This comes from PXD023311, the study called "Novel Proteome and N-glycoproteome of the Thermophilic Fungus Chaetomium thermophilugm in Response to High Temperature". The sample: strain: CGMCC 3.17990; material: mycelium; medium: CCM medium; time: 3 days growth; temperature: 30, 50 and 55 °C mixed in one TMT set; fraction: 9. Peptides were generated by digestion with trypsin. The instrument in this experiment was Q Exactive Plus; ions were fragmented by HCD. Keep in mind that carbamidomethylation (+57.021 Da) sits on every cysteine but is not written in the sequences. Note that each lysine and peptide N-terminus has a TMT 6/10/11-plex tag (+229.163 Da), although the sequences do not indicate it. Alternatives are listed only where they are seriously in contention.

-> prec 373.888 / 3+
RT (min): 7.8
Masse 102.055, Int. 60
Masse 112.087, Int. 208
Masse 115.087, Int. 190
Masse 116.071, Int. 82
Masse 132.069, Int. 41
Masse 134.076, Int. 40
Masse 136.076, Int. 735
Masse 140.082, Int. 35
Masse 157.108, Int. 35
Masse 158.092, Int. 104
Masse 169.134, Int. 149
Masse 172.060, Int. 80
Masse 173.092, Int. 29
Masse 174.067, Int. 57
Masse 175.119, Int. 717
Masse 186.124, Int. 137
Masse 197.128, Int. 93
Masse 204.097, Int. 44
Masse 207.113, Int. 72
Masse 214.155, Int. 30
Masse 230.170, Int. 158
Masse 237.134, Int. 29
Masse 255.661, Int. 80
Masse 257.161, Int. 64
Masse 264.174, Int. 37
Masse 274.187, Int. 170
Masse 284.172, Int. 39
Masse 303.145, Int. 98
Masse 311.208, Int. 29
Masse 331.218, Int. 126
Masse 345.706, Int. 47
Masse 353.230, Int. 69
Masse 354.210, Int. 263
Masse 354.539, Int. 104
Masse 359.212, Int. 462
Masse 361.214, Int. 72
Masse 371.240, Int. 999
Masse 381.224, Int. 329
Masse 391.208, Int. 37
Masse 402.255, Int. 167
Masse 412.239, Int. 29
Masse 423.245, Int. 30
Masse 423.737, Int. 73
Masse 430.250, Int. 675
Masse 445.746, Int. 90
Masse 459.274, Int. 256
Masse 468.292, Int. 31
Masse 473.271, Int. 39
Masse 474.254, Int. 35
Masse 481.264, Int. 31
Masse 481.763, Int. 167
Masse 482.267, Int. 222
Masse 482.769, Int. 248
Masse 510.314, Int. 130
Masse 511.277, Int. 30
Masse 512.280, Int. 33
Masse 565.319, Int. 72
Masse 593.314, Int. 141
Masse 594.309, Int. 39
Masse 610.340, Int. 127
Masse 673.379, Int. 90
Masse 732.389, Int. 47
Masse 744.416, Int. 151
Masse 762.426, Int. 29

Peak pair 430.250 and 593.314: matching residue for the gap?
They sit 163.064 apart, and that matches tyrosine (Y) (residue mass 163.063).

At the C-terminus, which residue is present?
Arginine, R.

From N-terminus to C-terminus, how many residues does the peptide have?
Length: 7 residues.

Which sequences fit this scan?
EAYRPVR (0.99)

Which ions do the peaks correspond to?
m/z 175.119: y1
m/z 274.187: y2
m/z 371.240: y3
m/z 186.124: y3^2
m/z 264.174: y4^2
m/z 345.706: y5^2
m/z 381.224: y6^2
m/z 359.212: b1
m/z 430.250: b2
m/z 593.314: b3
m/z 423.737: b5^2
m/z 473.271: b6^2
m/z 157.108: y1-18
m/z 158.092: y1-17
m/z 257.161: y2-17
m/z 353.230: y3-18
m/z 354.210: y3-17
m/z 510.314: y4-17
m/z 255.661: y4-17^2
m/z 673.379: y5-17
m/z 744.416: y6-17
m/z 412.239: b2-18
m/z 732.389: b4-17
m/z 331.218: a1
m/z 402.255: a2
m/z 565.319: a3
m/z 169.134: internal-PV-28
m/z 197.128: internal-PV
m/z 391.208: internal-AYR
m/z 102.055: immonium E
m/z 112.087: immonium R-17
m/z 136.076: immonium Y
m/z 230.170: whole tag

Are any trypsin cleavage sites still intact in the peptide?
None.